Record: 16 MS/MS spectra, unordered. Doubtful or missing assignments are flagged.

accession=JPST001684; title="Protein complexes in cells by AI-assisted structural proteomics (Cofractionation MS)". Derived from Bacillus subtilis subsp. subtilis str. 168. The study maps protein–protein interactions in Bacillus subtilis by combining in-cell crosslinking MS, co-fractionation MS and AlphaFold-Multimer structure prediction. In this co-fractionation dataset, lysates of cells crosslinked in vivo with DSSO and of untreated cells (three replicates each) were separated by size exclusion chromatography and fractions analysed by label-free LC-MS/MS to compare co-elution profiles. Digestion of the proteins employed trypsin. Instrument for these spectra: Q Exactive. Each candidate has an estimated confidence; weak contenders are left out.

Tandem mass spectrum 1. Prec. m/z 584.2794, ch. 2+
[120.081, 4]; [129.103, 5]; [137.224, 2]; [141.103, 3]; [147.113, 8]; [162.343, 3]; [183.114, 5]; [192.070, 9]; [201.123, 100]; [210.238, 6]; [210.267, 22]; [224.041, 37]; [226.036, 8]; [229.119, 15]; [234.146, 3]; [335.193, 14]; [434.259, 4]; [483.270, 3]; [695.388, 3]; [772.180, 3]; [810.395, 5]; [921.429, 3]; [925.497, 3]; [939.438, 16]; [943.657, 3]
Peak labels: y1 +K at 147.11, y2 +S at 234.15, y3 +T at 335.19, y4 +V at 434.26, y7 +DFN at 810.40, y8 +E at 939.44, b2 +DL at 229.12, y1-H2O at 129.10, y8-H2O at 921.43, a2 at 201.12, Imm-F at 120.08
Proposed sequence: DLEDFNVTSK - 99%
Backbone bonds with an ion: 6 of 9; Protein: Uncharacterized HTH-type transcriptional regulator YydK (yydK, Q45591); Taxon: Bacillus subtilis

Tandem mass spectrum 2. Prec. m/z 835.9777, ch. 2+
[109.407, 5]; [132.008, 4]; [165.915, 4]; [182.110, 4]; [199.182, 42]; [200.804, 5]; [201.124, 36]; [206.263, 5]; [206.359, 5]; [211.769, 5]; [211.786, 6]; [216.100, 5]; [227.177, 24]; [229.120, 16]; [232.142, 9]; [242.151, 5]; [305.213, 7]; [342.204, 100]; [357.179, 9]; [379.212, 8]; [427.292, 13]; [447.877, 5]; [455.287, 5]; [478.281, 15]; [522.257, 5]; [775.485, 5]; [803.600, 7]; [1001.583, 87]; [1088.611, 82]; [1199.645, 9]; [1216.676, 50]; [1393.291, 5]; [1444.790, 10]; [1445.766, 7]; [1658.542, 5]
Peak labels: y2 +GR at 232.14, y3 +F at 379.21, y4 +V at 478.28, y7 +LAI at 775.49, y9 +PE at 1001.58, y10 +S at 1088.61, y11 +Q at 1216.68, y13 +DI at 1444.79, b2 +LL at 227.18, b3 +D at 342.20, b4 +I at 455.29, y11-NH3 at 1199.65, a2 at 199.18, a4 at 427.29, int LD-CO at 201.12, int QS at 216.10, int LD at 229.12, int IQ at 242.15, int DIQ at 357.18
Proposed sequence: LLDIQSPELAIVFGR - 99%
Backbone bonds with an ion: 9 of 14; Protein: DEAD-box ATP-dependent RNA helicase CshA (cshA, P96614); Taxon: Bacillus subtilis

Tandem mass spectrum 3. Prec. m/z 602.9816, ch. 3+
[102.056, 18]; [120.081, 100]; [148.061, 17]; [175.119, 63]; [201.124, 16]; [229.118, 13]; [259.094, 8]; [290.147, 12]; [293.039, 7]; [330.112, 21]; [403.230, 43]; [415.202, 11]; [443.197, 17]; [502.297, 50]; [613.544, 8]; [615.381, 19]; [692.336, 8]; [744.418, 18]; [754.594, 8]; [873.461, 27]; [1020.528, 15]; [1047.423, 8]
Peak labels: y1 +R at 175.12, y2 +D at 290.15, y3 +I at 403.23, y4 +V at 502.30, y5 +L at 615.38, y6 +E at 744.42, y7 +E at 873.46, y8 +F at 1020.53, b2 +LD at 229.12, a2 at 201.12, Imm-E at 102.06, Imm-F at 120.08
Proposed sequence: LDSLMNLFEELVIDR - 99%
Backbone bonds with an ion: 9 of 14; Protein: Chemotaxis protein CheA (cheA, P29072); Taxon: Bacillus subtilis

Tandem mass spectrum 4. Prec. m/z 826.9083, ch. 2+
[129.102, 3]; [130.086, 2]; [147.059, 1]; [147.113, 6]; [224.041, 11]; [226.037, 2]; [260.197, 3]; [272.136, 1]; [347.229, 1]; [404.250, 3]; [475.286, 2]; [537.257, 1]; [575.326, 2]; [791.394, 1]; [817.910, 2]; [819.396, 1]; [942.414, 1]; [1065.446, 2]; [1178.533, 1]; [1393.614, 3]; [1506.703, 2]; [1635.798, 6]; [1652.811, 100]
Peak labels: y1 +K at 147.11, y2 +I at 260.20, y3 +S at 347.23, y4 +G at 404.25, y5 +A at 475.29, b2 +RD at 272.14, b10 at 1065.45, b11 +L at 1178.53, b14 +AGS at 1393.61, b15 +I at 1506.70, y1-H2O at 129.10, y1-NH3 at 130.09, prec-H2O++ at 817.91, prec at 1652.81
Proposed sequence: RDGGTVMSSC[+71.0371]LAGSIK - 90%
Protein: Isochorismate synthase MenF (menF, P23973); Taxon: Bacillus subtilis

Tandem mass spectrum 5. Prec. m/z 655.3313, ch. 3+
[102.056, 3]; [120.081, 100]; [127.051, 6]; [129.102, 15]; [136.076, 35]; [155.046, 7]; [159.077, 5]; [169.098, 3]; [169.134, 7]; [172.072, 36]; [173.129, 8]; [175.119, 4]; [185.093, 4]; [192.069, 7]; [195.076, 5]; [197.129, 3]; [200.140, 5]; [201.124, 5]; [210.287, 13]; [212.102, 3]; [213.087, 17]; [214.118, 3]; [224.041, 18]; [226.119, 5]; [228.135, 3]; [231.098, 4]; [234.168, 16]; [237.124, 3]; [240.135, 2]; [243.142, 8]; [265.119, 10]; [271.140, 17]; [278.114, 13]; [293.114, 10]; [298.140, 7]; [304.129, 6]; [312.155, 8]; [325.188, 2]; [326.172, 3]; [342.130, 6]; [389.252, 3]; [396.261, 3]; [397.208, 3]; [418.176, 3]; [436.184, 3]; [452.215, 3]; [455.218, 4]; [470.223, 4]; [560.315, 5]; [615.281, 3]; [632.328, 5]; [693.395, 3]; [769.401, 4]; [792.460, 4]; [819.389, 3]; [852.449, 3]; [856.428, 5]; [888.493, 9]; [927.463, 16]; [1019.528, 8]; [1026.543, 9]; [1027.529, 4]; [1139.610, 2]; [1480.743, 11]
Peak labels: y1 +R at 175.12, y3 +TL at 389.25, y7 at 769.40, y8 +S at 856.43, y9 +A at 927.46, y10 +V at 1026.54, y11 +I at 1139.61, y14 +PDE at 1480.74, b2 +GN at 172.07, b3 +V at 271.14, b2-NH3 at 155.05, b10-H2O at 1019.53, int PDE at 342.13, int PDEI at 455.22, Imm-E at 102.06
Proposed sequence: GNVVNPDEIVASHGADTLR - 99%
Backbone bonds with an ion: 10 of 18; Protein: Leucine--tRNA ligase (leuS, P36430); Taxon: Bacillus subtilis

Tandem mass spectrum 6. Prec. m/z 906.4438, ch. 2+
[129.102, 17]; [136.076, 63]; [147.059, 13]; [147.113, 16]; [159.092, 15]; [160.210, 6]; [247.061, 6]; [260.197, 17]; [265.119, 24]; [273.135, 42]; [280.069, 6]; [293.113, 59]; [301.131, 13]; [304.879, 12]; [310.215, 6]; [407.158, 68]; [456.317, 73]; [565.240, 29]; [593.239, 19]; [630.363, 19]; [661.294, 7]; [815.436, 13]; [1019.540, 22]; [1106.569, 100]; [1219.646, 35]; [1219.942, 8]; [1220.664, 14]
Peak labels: y1 +K at 147.11, y2 +L at 260.20, y4 +PV at 456.32, y5 +C[+71.0371] at 630.36, y7 +NA at 815.44, y9 +GF at 1019.54, y10 +S at 1106.57, y11 +I at 1219.65, b2 +YE at 293.11, b3 +N at 407.16, b4 +W at 593.24, y1-H2O at 129.10, a2 at 265.12, a4 at 565.24, int NW-CO at 273.14, int NW at 301.13, Imm-Y at 136.08, Imm-W at 159.09
Proposed sequence: YENWISGFNAC[+71.0371]PVLK - 90%
Protein: Deoxyadenosine/deoxycytidine kinase (dck, P37529); Taxon: Bacillus subtilis

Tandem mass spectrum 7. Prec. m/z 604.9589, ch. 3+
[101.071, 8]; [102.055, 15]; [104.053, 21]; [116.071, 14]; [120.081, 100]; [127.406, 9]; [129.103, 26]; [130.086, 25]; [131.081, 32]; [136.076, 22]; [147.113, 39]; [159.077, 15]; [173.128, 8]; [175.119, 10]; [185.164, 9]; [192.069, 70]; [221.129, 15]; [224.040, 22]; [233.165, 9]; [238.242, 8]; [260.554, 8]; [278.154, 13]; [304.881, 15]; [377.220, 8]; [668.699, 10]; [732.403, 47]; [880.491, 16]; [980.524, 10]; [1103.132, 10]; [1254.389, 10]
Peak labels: y1 +K at 147.11, y2 +M at 278.15, y3 +V at 377.22, y7 at 732.40, y9 +TF at 980.52, b2 +SA at 159.08, y1-H2O at 129.10, y1-NH3 at 130.09, a2 at 131.08, Imm-Q at 101.07, Imm-M at 104.05, Imm-F at 120.08
Proposed sequence: SAMSGDGQVTFGQAVVMK - 90%
Backbone bonds with an ion: 6 of 17; Protein: ATP-dependent protease subunit ClpQ (clpQ, P39070); Taxon: Bacillus subtilis

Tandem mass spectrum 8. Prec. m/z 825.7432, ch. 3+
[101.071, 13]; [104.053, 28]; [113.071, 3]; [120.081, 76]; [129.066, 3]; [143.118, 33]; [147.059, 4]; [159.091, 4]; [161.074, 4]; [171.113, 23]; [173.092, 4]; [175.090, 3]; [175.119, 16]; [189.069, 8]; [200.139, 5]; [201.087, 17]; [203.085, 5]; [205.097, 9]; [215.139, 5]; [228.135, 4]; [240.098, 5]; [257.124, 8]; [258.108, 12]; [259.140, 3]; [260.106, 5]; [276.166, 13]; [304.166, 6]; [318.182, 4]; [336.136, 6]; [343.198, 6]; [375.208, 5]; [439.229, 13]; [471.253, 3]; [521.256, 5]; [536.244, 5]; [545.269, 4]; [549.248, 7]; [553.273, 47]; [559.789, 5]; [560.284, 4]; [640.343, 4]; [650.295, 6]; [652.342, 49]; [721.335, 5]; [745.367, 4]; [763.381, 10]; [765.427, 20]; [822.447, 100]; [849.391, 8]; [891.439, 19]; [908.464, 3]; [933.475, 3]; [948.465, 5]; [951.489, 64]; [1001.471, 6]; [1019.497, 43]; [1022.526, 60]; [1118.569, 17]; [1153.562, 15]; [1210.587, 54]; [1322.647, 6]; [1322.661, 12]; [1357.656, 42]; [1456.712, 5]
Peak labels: y1 +R at 175.12, y2 +T at 276.17, y3 +Y at 439.23, y4 +N at 553.27, y5 +V at 652.34, y6 +L at 765.43, y7 +G at 822.45, y8 +E at 951.49, y9 +A at 1022.53, y10 +M at 1153.56, y11 +G at 1210.59, y12 +F at 1357.66, y13 +V at 1456.71, b2 +AV at 171.11, b3 +F at 318.18, b5 +GC[+71.0371] at 549.25, b6 +T at 650.30, b7 +L at 763.38, b8 +Q at 891.44, b9 +Q at 1019.50, b10 +V at 1118.57, b12 +FG at 1322.66, y2-NH3 at 259.14, y4-NH3 at 536.24, y8-H2O at 933.48, b7-H2O at 745.37, a2 at 143.12, a5 at 521.26, int GM-CO at 161.07, int AE-CO at 173.09, int MA-CO at 175.09, int GM at 189.07, int QV-CO at 200.14, int AE at 201.09, int MA at 203.09, int FG at 205.10, int TL at 215.14, int QV at 228.14, int AEG-H2O at 240.10, int QQ at 257.12, int AEG at 258.11, int GMA at 260.11, int VFG at 304.17, int FGM at 336.14, int TLQ at 343.20, int TLQQ at 471.25, Imm-Q at 101.07, Imm-M at 104.05, Imm-F at 120.08
Proposed sequence: AVFGC[+71.0371]TLQQVFGMAEGLVNYTR - 90%
Protein: 2,3-dihydroxybenzoate-AMP ligase (dhbE, P40871); Taxon: Bacillus subtilis

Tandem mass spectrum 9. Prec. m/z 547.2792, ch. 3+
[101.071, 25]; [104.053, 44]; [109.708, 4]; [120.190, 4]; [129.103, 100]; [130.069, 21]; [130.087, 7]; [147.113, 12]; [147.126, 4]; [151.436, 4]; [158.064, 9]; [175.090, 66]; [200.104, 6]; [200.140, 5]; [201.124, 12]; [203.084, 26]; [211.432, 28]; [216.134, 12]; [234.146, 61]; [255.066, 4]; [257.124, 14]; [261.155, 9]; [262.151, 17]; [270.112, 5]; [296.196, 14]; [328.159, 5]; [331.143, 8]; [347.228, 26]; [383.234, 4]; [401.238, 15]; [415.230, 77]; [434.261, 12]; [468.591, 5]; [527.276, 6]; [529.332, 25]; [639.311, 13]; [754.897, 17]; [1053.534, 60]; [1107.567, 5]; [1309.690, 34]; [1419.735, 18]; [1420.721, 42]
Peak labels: y1 +K at 147.11, y2 +N at 261.16, y4 +PG at 415.23, y11 at 1053.53, y11++ at 527.28, y14 +GAK at 1309.69, y16++ +AQ at 754.90, b2 +MA at 203.08, b3 +Q at 331.14, y1-H2O at 129.10, y1-NH3 at 130.09, y15-H2O at 1419.74, y15-NH3 at 1420.72, a2 at 175.09, int AQ at 200.10, int AK at 200.14, int AQG at 257.12, int AQGA at 328.16, Imm-Q at 101.07, Imm-M at 104.05
Proposed sequence: MAQGAKPGEGGQLPGNK - 90%
Backbone bonds with an ion: 7 of 16; Protein: Glutamate synthase [NADPH] large chain (gltA, P39812); Taxon: Bacillus subtilis

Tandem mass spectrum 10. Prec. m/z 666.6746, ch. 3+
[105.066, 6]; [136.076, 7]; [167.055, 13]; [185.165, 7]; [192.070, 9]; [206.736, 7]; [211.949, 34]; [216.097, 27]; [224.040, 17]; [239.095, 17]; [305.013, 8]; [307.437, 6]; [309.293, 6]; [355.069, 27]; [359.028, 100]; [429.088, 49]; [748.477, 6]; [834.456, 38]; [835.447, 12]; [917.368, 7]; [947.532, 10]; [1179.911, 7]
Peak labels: y7 at 834.46, y8 +I at 947.53, b2 +SQ at 216.10, Imm-Y at 136.08
Proposed sequence: SQPNYFNTVIPFQSSLR - 60%

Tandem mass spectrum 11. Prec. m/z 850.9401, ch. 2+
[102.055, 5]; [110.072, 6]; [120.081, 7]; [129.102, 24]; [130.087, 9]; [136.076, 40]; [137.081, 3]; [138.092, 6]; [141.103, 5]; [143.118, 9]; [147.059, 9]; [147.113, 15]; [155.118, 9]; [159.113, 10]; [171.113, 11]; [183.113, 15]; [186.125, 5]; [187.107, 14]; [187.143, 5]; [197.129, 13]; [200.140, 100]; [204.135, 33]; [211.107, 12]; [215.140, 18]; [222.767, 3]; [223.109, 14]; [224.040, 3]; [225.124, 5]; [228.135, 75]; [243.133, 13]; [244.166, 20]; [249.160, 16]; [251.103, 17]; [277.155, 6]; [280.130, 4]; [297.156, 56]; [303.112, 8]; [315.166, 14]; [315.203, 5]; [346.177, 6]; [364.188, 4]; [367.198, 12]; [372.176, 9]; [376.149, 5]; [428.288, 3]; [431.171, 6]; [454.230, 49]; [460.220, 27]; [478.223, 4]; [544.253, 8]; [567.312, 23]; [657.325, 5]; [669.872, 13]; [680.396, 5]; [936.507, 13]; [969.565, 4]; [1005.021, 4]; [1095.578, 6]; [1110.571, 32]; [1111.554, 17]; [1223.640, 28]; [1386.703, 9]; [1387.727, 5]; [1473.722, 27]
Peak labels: y1 +K at 147.11, y2 +G at 204.14, y3 +Y at 367.20, y4 +S at 454.23, y5 +I at 567.31, y6 +L at 680.40, y8 +QQ at 936.51, y9 +C[+71.0371] at 1110.57, y10 +I at 1223.64, y11 +Y at 1386.70, y12 +S at 1473.72, b2 +NL at 228.14, b3 +S at 315.17, b4 +Y at 478.22, y1-H2O at 129.10, y1-NH3 at 130.09, y2-H2O at 186.13, y2-NH3 at 187.11, b2-NH3 at 211.11, b3-H2O at 297.16, b4-H2O at 460.22, a2 at 200.14, int SY-CO at 223.11, int YI-CO at 249.16, int SY at 251.10, int YI at 277.16, int C[+71.0371]Q at 303.11, int LSY-H2O at 346.18, int LSY at 364.19, int C[+71.0371]QQ at 431.17, int IC[+71.0371]QQ at 544.25, Imm-Y at 136.08, Imm-Y iso1 at 137.08
Proposed sequence: NLSYIC[+71.0371]QQLISYGK - 90%
Protein: Uroporphyrinogen-III C-methyltransferase (nasF, P42437); Taxon: Bacillus subtilis

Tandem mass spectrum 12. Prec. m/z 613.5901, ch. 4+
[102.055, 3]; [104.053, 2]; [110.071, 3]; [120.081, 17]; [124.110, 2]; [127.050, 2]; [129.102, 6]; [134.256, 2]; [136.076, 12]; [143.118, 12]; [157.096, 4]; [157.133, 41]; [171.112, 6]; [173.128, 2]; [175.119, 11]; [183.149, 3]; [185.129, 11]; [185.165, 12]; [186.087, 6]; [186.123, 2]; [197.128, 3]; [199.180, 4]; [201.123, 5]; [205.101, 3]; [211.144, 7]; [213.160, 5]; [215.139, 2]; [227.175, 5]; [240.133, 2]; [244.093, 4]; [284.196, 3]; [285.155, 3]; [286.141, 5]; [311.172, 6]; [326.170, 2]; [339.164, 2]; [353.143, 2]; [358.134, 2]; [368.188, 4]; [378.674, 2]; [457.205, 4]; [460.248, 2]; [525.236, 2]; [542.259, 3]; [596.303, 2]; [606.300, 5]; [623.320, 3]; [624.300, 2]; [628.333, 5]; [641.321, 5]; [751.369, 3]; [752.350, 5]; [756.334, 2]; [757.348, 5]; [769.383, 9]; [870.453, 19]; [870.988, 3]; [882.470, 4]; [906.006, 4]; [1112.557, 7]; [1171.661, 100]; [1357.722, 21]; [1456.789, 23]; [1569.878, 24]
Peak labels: y1 +R at 175.12, y5++ at 368.19, y9 at 1171.66, y11 +AD at 1357.72, y12 +V at 1456.79, y13 +I at 1569.88, y16++ +AGI at 906.01, b2 +AL at 185.13, b6 at 542.26, b7 +V at 641.32, b9 +AG at 769.38, b10 +I at 882.47, b4-H2O at 339.16, b6-NH3 at 525.24, b7-H2O at 623.32, b7-NH3 at 624.30, b9-H2O at 751.37, b9-NH3 at 752.35, a2 at 157.13, int LG-CO at 143.12, int LG at 171.11, int PL-CO at 183.15, int IV-CO at 185.17, int AN at 186.09, int II-CO at 199.18, int PL at 211.14, int IV at 213.16, int II at 227.18, int GDA at 244.09, int GII at 284.20, int ANV at 285.16, int LGD at 286.14, int DPL at 326.17, int GDAN at 358.13, Imm-E at 102.06
Proposed sequence: ALGDANVAGIIVADPLIIETC[+71.0371]RR - 90%
Protein: tRNA hydroxylation protein P1 (trhP1, O32034); Taxon: Bacillus subtilis

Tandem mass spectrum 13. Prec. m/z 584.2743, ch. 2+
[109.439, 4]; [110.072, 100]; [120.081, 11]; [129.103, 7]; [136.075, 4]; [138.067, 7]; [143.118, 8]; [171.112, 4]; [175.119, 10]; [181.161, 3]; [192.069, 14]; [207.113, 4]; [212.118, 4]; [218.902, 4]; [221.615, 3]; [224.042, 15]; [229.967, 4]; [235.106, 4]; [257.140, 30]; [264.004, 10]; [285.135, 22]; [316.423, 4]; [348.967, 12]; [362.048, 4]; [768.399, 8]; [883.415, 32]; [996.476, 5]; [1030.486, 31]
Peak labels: y7 at 883.42, y8 +F at 1030.49, b2 +HF at 285.14, y1-H2O at 129.10, a2 at 257.14, Imm-H at 110.07, Imm-F at 120.08
Proposed sequence: HFATRM(ox)M(ox)NK - 90%
Backbone bonds with an ion: 2 of 8; Protein: DUF3920 family protein (QL281_22180, A0AAQ3EUU7); Taxon: Bacillus subtilis

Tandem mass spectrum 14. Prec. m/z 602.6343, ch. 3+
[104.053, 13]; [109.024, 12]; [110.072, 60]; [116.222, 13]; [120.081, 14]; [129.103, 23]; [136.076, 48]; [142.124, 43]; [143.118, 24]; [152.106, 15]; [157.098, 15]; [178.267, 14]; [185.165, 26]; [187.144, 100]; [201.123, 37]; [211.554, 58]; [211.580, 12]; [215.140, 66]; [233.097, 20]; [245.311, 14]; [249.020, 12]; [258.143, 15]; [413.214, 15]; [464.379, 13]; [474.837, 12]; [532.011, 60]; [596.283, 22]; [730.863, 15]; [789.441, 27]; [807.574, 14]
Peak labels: y3 +HEK at 413.21, y12++ at 730.86, b2 +LT at 215.14, y1-H2O at 129.10, y2-H2O at 258.14, a2 at 187.14, int SL at 201.12, int TM at 233.10, Imm-M at 104.05, Imm-H at 110.07, Imm-F at 120.08, Imm-Y at 136.08
Proposed sequence: LTMSLAYHSLEFHEK - 60%

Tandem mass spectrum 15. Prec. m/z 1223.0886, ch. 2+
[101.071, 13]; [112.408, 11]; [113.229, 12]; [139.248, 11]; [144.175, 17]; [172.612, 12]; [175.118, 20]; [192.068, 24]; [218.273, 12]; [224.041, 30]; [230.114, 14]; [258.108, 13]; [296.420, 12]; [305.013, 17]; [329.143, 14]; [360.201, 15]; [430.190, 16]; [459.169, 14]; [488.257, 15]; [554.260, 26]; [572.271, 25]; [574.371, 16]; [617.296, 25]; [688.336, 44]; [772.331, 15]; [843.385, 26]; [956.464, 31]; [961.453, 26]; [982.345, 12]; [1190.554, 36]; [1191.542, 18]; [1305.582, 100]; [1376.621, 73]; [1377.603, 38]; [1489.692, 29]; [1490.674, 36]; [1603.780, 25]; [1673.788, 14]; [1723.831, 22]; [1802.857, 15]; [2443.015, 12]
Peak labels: y1 +R at 175.12, y3 +NA at 360.20, y4 +Q at 488.26, y5 +E at 617.30, y6 +A at 688.34, y8 +C[+71.0371]V at 961.45, y10 +QT at 1190.55, y11 +D at 1305.58, y12 +A at 1376.62, y13 +L at 1489.69, y16 +EAL at 1802.86, b4 at 430.19, b6 +AA at 572.27, b9 +AEA at 843.39, b10 +L at 956.46, b6-H2O at 554.26, int TQ at 230.11, int QE at 258.11, int QEA at 329.14, Imm-Q at 101.07
Proposed sequence: ATQEAAAEALLADQTC[+71.0371]VAEQNAR - 90%
Protein: L-glutamine--4-(methylsulfanyl)-2-oxobutanoate aminotransferase (mtnE, O31665); Taxon: Bacillus subtilis

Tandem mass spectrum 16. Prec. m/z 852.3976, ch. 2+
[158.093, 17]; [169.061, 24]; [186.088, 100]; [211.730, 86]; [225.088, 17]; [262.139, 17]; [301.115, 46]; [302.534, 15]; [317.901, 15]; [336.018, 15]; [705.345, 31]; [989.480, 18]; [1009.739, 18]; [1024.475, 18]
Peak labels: y2 +DK at 262.14, y6 at 705.35, y9 +GQV at 989.48, b2 +NA at 186.09, b3 +D at 301.12, b2-NH3 at 169.06, a2 at 158.09
Proposed sequence: NADIDWGQVSDQLDK - 90%
Backbone bonds with an ion: 5 of 14; Protein: Uncharacterized protein YpuA (ypuA, P31847); Taxon: Bacillus subtilis